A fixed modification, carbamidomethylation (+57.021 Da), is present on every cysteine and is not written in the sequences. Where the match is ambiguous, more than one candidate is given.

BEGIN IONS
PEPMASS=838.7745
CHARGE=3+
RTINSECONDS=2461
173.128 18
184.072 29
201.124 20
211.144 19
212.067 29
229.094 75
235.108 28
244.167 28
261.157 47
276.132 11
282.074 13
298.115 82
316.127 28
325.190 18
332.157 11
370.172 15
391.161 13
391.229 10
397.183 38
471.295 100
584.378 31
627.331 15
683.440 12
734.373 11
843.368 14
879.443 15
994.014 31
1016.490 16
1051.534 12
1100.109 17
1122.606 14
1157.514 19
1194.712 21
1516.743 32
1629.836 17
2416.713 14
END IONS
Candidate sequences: {"NNSVLSEESFNVHNIFVLPLNK": 0.90}
Theoretical neutral mass: 2513.2914 Da
Precursor error: +4.1 ppm
Matched intensity: 67%
Bonds covered: 8 of 21
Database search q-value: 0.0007
Measured neutral mass: 2513.302 Da
Order not shown by the fragments: V4-L5, S6-V12, H13-F16, P19-L20, N21-K22
Fragment matches: 173.13 -> internal LS-CO, 201.12 -> internal LS, 211.14 -> internal LP, 212.07 -> b2-NH3, 229.09 -> b2, 235.11 -> internal SF, 261.16 -> y2, 298.12 -> b3-H2O, 316.13 -> b3, 325.19 -> internal PLN, 397.18 -> b4-H2O, 471.30 -> y4, 584.38 -> y5, 683.44 -> y6, 994.01 -> y17++, 1100.11 -> y19++, 1194.71 -> y10

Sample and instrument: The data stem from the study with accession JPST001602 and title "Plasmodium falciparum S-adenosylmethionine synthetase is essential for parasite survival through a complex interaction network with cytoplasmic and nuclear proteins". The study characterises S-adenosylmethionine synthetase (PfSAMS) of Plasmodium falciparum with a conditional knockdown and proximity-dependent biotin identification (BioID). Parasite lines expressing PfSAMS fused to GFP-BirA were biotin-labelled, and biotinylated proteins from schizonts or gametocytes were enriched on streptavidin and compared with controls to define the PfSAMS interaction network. The peptides come from proteins digested with trypsin. Peptide fragmentation: HCD.